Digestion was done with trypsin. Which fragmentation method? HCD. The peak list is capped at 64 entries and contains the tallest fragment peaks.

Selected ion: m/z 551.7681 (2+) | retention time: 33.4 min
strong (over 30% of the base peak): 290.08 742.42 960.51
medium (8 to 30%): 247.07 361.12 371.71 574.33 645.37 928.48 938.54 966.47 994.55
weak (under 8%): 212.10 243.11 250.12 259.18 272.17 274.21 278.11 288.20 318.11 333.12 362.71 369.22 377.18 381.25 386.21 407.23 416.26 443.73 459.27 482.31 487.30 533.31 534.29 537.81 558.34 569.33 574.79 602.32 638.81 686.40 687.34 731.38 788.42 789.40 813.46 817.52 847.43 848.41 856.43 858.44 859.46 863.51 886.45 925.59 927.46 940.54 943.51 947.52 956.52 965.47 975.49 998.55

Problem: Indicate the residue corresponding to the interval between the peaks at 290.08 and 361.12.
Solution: The gap comes to 71.04. The residue that fits is alanine (A), residue mass 71.04.

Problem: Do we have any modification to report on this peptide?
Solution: Yes. Present: carbamylation on the N-terminus.

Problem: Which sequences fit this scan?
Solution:
1. [Carbamyl]-MDAPASAAAVR, near certain, 99%

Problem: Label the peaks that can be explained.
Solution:
- 290.08: b2
- 333.12: a3
- 361.12: b3
- 362.71: y8-H2O++
- 371.71: y8++
- 407.23: y9++
- 416.26: y4
- 487.30: y5
- 574.33: y6
- 645.37: y7
- 742.42: y8
- 813.46: y9
- 928.48: y10

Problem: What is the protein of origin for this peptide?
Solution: Aflatoxin B1 aldehyde reductase member 2 (AKR7A2, O43488), residues 51 to 61.

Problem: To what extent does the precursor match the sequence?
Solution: Calculated m/z 551.7691 implies an error of -1.9 ppm.

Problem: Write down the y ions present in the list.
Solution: y4, y5, y6, y7, y8, y9 and y10.